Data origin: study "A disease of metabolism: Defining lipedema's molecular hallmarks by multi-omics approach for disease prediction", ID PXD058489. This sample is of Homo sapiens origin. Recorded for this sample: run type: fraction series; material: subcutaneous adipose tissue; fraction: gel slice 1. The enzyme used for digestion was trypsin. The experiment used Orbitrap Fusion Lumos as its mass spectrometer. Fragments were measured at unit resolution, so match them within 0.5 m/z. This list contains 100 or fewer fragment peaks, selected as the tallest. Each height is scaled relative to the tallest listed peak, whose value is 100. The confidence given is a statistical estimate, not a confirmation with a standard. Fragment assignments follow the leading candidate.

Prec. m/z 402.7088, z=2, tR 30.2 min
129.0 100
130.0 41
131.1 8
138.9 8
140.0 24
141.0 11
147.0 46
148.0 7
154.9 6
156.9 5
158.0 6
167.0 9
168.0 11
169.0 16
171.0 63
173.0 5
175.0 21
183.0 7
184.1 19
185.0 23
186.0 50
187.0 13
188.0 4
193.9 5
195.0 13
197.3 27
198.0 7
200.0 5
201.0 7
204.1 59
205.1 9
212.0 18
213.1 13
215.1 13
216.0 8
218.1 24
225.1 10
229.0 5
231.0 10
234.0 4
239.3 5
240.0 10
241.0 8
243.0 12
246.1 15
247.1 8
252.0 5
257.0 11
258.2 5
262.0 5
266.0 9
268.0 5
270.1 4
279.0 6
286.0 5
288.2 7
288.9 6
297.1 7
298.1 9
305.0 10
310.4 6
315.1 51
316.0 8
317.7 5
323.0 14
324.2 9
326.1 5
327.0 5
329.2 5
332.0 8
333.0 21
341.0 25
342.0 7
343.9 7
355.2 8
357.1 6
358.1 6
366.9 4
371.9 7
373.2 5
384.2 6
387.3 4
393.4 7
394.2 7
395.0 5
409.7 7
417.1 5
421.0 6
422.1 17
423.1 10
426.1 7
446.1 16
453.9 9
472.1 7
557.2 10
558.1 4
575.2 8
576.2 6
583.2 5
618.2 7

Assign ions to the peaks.
y1 +K 147.0, y2 +G 204.1, y3 +E 333.0, y4 +I 446.1, y5 +E 575.2, b4 472.1, y1-18 129.0, y2-18 186.0, b2-18 212.0, b3-18 341.0, b5-18 583.2

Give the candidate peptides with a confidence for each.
{"QTEIEGK": "high"}

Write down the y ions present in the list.
y1, y2, y3, y4 and y5.

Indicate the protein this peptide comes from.
PALM2-AKAP2 fusion protein (PALM2AKAP2, Q9Y2D5), residues 21 to 27.